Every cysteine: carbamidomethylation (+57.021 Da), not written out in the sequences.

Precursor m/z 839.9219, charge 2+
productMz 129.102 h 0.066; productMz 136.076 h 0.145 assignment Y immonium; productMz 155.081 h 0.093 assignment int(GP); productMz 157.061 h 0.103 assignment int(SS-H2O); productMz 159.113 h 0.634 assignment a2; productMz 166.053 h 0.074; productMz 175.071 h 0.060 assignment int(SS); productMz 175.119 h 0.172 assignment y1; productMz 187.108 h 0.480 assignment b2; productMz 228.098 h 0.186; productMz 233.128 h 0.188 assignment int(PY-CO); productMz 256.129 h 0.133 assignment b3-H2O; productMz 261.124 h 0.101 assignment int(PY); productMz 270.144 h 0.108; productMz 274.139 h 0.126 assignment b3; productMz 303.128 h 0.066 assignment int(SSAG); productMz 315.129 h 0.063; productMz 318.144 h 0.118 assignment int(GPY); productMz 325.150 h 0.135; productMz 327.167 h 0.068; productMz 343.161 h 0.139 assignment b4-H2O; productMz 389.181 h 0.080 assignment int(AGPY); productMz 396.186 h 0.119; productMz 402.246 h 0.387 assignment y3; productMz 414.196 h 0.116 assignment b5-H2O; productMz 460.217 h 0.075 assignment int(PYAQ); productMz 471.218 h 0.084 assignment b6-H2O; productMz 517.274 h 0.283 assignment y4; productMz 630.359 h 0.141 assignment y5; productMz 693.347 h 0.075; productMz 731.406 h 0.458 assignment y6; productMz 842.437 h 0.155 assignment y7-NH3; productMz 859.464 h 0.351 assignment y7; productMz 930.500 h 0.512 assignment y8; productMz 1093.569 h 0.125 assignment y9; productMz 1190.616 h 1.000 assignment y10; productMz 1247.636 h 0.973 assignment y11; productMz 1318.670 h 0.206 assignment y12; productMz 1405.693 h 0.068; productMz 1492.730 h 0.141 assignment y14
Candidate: SVSSAGPYAQTIDNLR (99%)
Elemental formula: C71H115N21O26 | Calculated mass: 1677.8322 Da | Mass error: -1.8 ppm | Intensity explained: 89% | Bonds covered: 13 of 15 | Protein match: Succinate--CoA ligase [ADP-forming] subunit alpha, mitochondrial (BJF96_g9706, A0A2J8DGA1) | Species: Verticillium dahliae | Precursor neutral mass: 1677.829 Da | Specificity: one end was not made by the enzyme | Residues whose order the peaks leave open: S1-V2, N14-L15

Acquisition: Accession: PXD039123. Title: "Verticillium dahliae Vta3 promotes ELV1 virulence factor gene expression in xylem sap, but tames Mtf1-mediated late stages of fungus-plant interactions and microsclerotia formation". Taxon: Verticillium dahliae JR2. Conditions of this sample: strain: JR2; material: mycelium; medium: potato dextrose medium; time: 5 days growth; extract: GFP-Trap pull-down eluate. The proteins underwent trypsin digestion. Which instrument? Q Exactive HF. Processing: isotope clusters collapsed and converted to charge 1; other peaks left as measured.